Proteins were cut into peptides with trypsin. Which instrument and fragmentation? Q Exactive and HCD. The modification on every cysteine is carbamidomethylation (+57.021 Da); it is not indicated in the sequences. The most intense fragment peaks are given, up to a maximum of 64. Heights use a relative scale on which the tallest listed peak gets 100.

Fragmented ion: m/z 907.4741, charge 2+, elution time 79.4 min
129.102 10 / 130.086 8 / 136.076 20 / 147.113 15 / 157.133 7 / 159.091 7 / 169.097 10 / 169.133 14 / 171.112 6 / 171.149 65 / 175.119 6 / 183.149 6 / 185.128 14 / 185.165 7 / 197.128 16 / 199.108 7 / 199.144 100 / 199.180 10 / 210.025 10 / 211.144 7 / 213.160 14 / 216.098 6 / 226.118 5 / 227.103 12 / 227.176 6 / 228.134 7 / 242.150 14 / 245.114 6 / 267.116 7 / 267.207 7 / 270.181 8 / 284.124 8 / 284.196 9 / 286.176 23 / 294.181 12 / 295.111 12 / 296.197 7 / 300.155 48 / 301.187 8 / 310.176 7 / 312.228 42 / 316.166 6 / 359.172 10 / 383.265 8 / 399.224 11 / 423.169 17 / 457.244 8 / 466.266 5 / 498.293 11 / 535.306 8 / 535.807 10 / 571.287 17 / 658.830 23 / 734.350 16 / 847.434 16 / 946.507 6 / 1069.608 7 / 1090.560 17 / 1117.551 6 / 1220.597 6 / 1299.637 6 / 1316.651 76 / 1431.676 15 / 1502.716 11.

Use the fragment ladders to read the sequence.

Neutral mass 1812.934 Da (precursor m/z 907.4741, 2+).

y ladder, read from the C-terminal end, beginning with water plus a proton (19.018):
y1 147.113: +128.095 = K
y2 294.181: +147.068 = F
y3 457.244: +163.063 = Y
y4 571.287: +114.043 = N
y5 734.350: +163.063 = Y
y6 847.434: +113.084 = L/I
y7 946.507: +99.073 = V
y9 1090.560: +144.053 = a gap (could be G + S, in either order)
y11 1316.651: +226.091 = a gap (could be E + P, in either order)
y12 1431.676: +115.025 = D
y13 1502.716: +71.040 = A
Step from the final y ion to the whole peptide (MH+): 311.22 = a stretch that the mass alone does not identify

The b series goes from the N-terminus, and its starting value is a proton (1.007):
b2 199.144: +198.137 = a gap consistent with V + V
b3 312.228: +113.084 = L/I
b4 383.265: +71.037 = A
b5 498.293: +115.028 = D

From these steps alone: [gap 198.137]LAD[gap 226.091][gap 144.053]VLYNYFK. L = Leu or Ile.

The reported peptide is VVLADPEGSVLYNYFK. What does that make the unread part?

VV weighs 198.137, for the gap of 198.137.
PE weighs 226.095, for the gap of 226.091.
GS weighs 144.053, for the gap of 144.053.
Whole peptide: calculated 1812.930 Da, measured 1812.934.

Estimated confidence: very strong, 99%
What each peak is:
129.10  y1-H2O+
130.09  y1-NH3+
136.08  immonium Y
147.11  y1+
157.13  internal-LA-CO
171.15  a2+
185.13  internal-LA
185.17  internal-VL-CO
199.11  internal-PE-CO
199.14  b2+
213.16  internal-VL
227.10  internal-PE
284.12  internal-ADP
284.20  internal-VLA
294.18  y2+
300.16  internal-LAD
312.23  b3+
383.27  b4+
399.22  internal-VLAD
457.24  y3+
498.29  b5+
571.29  y4+
658.83  y11++
734.35  y5+
847.43  y6+
946.51  y7+
1090.56  y9+
1316.65  y11+
1431.68  y12+
1502.72  y13+